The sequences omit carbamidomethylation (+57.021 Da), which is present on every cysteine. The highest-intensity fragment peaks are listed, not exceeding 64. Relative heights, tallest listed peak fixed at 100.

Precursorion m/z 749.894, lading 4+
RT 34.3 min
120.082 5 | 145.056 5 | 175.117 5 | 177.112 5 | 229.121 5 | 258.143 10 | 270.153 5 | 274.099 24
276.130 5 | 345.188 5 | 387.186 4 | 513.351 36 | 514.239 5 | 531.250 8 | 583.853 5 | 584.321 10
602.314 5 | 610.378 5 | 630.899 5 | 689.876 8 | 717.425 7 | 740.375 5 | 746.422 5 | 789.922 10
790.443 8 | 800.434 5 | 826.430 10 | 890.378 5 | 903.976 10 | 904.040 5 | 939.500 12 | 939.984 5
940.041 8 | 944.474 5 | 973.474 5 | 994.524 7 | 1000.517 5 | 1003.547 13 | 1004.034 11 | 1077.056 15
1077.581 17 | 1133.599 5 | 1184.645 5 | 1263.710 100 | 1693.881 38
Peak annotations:
ion	m/z
F immonium	120.082
b2	145.056
y1	175.117
internal EV	229.121
internal VTG	258.143
b3	274.099
internal FQ	276.130
internal GEVT	387.186
y4	513.351
b6	531.250
y10++	583.853
y5-H2O	610.378
y12++	689.876
y13++	746.422
y14++	789.922
b9-H2O	826.430
y16++	903.976
y17++	939.500
b10-H2O	973.474
y18-H2O++	994.524
y18++	1003.547
y18++ isotope	1004.034
y19++	1077.056
b21-NH3++	1077.581
y20++	1133.599
y11	1263.710
y15	1693.881
Call: SGEVTGVTLFQALDSIDPPSRPTDKPLR (prob. 99%)
Molecular formula: C131H214N36O44; Monoisotopic mass: 2995.5615 Da; Bond coverage: 16 of 27; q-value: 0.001; Measured neutral mass: 2995.547 Da; Stretches of unproven order: S1-G2, V4-G6, V7-T8, P19-D24, K25-L27

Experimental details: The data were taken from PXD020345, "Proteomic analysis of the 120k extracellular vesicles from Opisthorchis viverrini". Taxon: Opisthorchis viverrini. The sample: material: 120k extracellular vesicles from adult worm excretory/secretory products; medium: RPMI 1640 with 1% glucose; extract: intravesicular cargo proteins (sonication release); fraction: gel slice 1. The peptides come from proteins digested with trypsin. The experiment used TripleTOF 6600 as its mass spectrometer.